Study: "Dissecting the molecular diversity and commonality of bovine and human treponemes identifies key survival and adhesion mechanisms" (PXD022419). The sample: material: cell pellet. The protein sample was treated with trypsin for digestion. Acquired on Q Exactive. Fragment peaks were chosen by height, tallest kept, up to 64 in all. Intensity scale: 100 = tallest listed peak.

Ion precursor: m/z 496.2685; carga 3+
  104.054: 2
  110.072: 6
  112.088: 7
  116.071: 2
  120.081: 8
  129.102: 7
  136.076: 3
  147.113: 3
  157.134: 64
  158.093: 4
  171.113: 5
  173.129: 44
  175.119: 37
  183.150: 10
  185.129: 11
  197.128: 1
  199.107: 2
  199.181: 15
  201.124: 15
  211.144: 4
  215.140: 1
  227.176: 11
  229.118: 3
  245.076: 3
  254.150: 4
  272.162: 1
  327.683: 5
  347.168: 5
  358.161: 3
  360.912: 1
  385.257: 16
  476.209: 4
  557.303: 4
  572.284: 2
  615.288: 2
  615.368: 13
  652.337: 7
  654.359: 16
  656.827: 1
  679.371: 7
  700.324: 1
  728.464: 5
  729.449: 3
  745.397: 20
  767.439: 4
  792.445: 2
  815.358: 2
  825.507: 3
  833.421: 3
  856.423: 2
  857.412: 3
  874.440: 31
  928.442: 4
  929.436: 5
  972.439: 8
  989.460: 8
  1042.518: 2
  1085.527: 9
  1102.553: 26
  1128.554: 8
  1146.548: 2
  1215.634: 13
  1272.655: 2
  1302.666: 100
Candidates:
* AISILDEIREGDR (confident)
Modified residues: none; Formula: C62H107N19O23; Calculated mass: 1485.7787 Da; Error: +3.3 ppm; Intensity explained: 72%; Bond coverage: 9 of 12; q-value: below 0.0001; Protein: Nuclease SbcCD subunit C (sbcC, A0AAE6M7S3); Protein positions: 984-996; Precursor neutral mass: 1485.784 Da
Explained peaks:
  104.054: 2 (unassigned)
  110.072: 6 (unassigned)
  112.088: 7 (imm. R-NH3)
  116.071: 2 (unassigned)
  120.081: 8 (unassigned)
  129.102: 7 (unassigned)
  136.076: 3 (unassigned)
  147.113: 3 (unassigned)
  157.134: 64 (a2+)
  158.093: 4 (y1-NH3+)
  171.113: 5 (unassigned)
  173.129: 44 (IS-CO internal)
  175.119: 37 (y1+)
  183.150: 10 (unassigned)
  185.129: 11 (b2+)
  197.128: 1 (unassigned)
  199.107: 2 (unassigned)
  199.181: 15 (IL-CO internal)
  201.124: 15 (IS internal)
  211.144: 4 (unassigned)
  215.140: 1 (unassigned)
  227.176: 11 (IL internal)
  229.118: 3 (LD internal)
  245.076: 3 (DE internal)
  254.150: 4 (b3-H2O+)
  272.162: 1 (b3+)
  327.683: 5 (unassigned)
  347.168: 5 (y3+)
  358.161: 3 (LDE internal)
  360.912: 1 (unassigned)
  385.257: 16 (unassigned)
  476.209: 4 (y4+)
  557.303: 4 (unassigned)
  572.284: 2 (unassigned)
  615.288: 2 (y5-NH3+)
  615.368: 13 (unassigned)
  652.337: 7 (unassigned)
  654.359: 16 (unassigned)
  656.827: 1 (unassigned)
  679.371: 7 (unassigned)
  700.324: 1 (unassigned)
  728.464: 5 (unassigned)
  729.449: 3 (unassigned)
  745.397: 20 (y6+)
  767.439: 4 (unassigned)
  792.445: 2 (unassigned)
  815.358: 2 (unassigned)
  825.507: 3 (unassigned)
  833.421: 3 (unassigned)
  856.423: 2 (y7-H2O+)
  857.412: 3 (y7-NH3+)
  874.440: 31 (y7+)
  928.442: 4 (unassigned)
  929.436: 5 (unassigned)
  972.439: 8 (y8-NH3+)
  989.460: 8 (y8+)
  1042.518: 2 (unassigned)
  1085.527: 9 (y9-NH3+)
  1102.553: 26 (y9+)
  1128.554: 8 (unassigned)
  1146.548: 2 (unassigned)
  1215.634: 13 (y10+)
  1272.655: 2 (unassigned)
  1302.666: 100 (y11+)